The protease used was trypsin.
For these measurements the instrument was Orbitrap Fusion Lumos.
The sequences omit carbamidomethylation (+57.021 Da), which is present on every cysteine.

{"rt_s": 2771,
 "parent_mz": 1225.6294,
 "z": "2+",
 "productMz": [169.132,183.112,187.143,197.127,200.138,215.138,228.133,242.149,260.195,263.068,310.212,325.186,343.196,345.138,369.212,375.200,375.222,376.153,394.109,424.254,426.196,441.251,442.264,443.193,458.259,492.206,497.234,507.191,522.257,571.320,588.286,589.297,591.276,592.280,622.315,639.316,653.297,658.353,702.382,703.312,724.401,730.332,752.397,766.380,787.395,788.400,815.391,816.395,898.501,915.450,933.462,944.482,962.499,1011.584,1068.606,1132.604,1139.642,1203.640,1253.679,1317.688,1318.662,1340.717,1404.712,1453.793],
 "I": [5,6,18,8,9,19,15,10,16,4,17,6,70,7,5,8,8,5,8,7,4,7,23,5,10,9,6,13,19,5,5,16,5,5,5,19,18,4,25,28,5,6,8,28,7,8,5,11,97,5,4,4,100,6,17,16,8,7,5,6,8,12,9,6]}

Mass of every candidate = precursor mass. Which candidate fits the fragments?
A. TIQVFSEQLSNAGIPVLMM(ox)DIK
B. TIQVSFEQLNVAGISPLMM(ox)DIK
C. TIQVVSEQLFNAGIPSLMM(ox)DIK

It's A: TIQVFSEQLSNAGIPVLMM(ox)DIK. The number of matched b and y ions is 15 for A, 10 for B and 8 for C.

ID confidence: almost certain, 98%
Matched peaks: 260.195 y(2) +IK | 375.222 y(3) +D | 522.257 y(4) +M(ox) | 653.297 y(5) +M | 766.380 y(6) +L | 962.499 y(8) +PV | 1132.604 y(10) +GI | 1203.640 y(11) +A | 1317.688 y(12) +N | 1404.712 y(13) +S | 215.138 b(2) +TI | 343.196 b(3) +Q | 442.264 b(4) +V | 933.462 b(8) | 1318.662 b(12) | 458.259 y(4)-CH4SO | 589.297 y(5)-CH4SO | 702.382 y(6)-CH4SO | 898.501 y(8)-CH4SO | 944.482 y(8)-H2O | 1011.584 y(9)-CH4SO | 1068.606 y(10)-CH4SO | 1139.642 y(11)-CH4SO | 1253.679 y(12)-CH4SO | 1340.717 y(13)-CH4SO | 1453.793 y(14)-CH4SO | 197.127 b(2)-H2O | 325.186 b(3)-H2O | 424.254 b(4)-H2O | 571.320 b(5)-H2O | 658.353 b(6)-H2O | 787.395 b(7)-H2O | 915.450 b(8)-H2O | 187.143 a(2) | 200.138 int(QV-CO) | 228.133 int(QV) | 242.149 int(IQ) | 263.068 int(M(ox)D) | 310.212 int(IPV) | 345.138 int(SEQ) | 375.200 int(QVF) | 376.153 int(M(ox)DI) | 394.109 int(MM(ox)D) | 441.251 int(PVLM) | 492.206 int(FSEQ) | 507.191 int(LMM(ox)D) | 588.286 int(PVLMM(ox)) | 703.312 int(PVLMM(ox)D)